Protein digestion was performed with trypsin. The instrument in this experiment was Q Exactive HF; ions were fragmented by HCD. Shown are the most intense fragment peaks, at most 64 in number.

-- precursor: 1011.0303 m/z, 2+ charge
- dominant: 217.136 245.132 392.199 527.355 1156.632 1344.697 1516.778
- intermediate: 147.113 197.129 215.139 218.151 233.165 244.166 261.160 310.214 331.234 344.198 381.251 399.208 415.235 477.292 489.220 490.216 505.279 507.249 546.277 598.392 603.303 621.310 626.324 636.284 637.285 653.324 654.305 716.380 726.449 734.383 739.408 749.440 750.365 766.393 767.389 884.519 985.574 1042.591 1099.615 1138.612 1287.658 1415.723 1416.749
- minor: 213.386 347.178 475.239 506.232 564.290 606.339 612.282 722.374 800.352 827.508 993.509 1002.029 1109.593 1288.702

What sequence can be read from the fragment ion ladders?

Precursor m/z 1011.0303 at 2+ works out to 2020.046 Da neutral mass.

y ladder, starting at 19.018 for water plus a proton, read from the C-terminus:
y1 147.113: +128.095 = K
y2 218.151: +71.038 = A
y3 331.234: +113.083 = L/I
y5 527.355: +196.121 = a gap, perhaps P + V
y6 598.392: +71.037 = A
y? 726.449: +128.057 = a gap, perhaps Q, or A + G
y? 827.508: +101.059 = T
y? 884.519: +57.011 = G
y? 985.574: +101.055 = T
y? 1042.591: +57.017 = G
y? 1099.615: +57.024 = G
y? 1156.632: +57.017 = G
y? 1287.658: +131.026 = M
y? 1344.697: +57.039 = G
y? 1415.723: +71.026 = A
y? 1516.778: +101.055 = T
Intact peptide (MH+) less the final y ion: 504.28 = an open gap

b-ion ladder, read starting at the N-terminus, from a single proton (1.007):
b2 245.132: +244.125 = a gap, perhaps F + P, or L/I + M
b3 392.199: +147.067 = F
b4 505.279: +113.080 = L/I
b5 606.339: +101.060 = T
b? 734.383: +128.044 = a gap, perhaps Q, or A + G

Partial sequence: [gap 244.125]FLTAGMGGGTGT[gap 128.057]A[gap 196.121]LAK. L = Leu or Ile.

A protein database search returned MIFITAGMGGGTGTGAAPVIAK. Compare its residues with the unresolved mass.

244.125: MI, 244.125 by calculation
128.057: GA, 128.059 by calculation
196.121: PV, 196.121 by calculation
Calculated mass 2020.049 Da; observed 2020.046 Da.

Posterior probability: 99%
Annotated peaks:
527.355,y5
392.199,b3
1156.632,y14
1344.697,y16
245.132,b2
1516.778,y18
217.136,a2
1099.615,y13
1415.723,y17
331.234,y3
598.392,y6
218.151,y2
884.519,y10
233.165,int. IF-28
261.160,int. IF
726.449,y8
1287.658,y15
1042.591,y12
505.279,b4
477.292,a4
147.113,y1
197.129,int. PV
734.383,b7
310.214,int. PVI
985.574,y11
215.139,int. IT
716.380,b7-18
381.251,int. APVI
1138.612,y14-18
606.339,b5
827.508,y9
1002.029,prec-18^2+